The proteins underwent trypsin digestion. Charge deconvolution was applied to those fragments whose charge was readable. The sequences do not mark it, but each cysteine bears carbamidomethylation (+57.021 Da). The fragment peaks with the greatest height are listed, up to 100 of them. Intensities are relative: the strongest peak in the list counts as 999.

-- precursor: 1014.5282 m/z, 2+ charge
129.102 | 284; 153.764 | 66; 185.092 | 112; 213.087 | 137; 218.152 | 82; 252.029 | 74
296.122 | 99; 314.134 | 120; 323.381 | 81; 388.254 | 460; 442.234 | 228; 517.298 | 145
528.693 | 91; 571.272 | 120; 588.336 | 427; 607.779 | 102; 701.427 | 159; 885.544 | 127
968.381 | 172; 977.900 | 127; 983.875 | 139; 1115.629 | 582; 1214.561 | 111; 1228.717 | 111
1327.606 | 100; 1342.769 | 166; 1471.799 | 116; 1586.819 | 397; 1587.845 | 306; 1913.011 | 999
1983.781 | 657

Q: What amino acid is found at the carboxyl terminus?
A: Lysine, i.e. K.

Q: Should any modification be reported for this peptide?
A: Nope.

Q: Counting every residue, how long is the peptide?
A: It contains 19 residues.

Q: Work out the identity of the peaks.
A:
218.15 → y_2
388.25 → y_4
517.30 → y_5
588.34 → y_6
701.43 → y_7
885.54 → y_9
1115.63 → y_11
1228.72 → y_12
1342.77 → y_13
1471.80 → y_14
1586.82 → y_15
1913.01 → y_18
213.09 → b_2
314.13 → b_3
442.23 → b_4
1214.56 → b_11
607.78 → b_11^2
129.10 → y_1-H2O
296.12 → b_3-H2O
185.09 → a_2
571.27 → internal PTKDE

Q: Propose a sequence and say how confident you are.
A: DPTKDENLTEALLAEGLAK
Estimated probability: 0.99

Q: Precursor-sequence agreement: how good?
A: The theoretical value, m/z 1014.5284, yields a relative error of -0.2 ppm.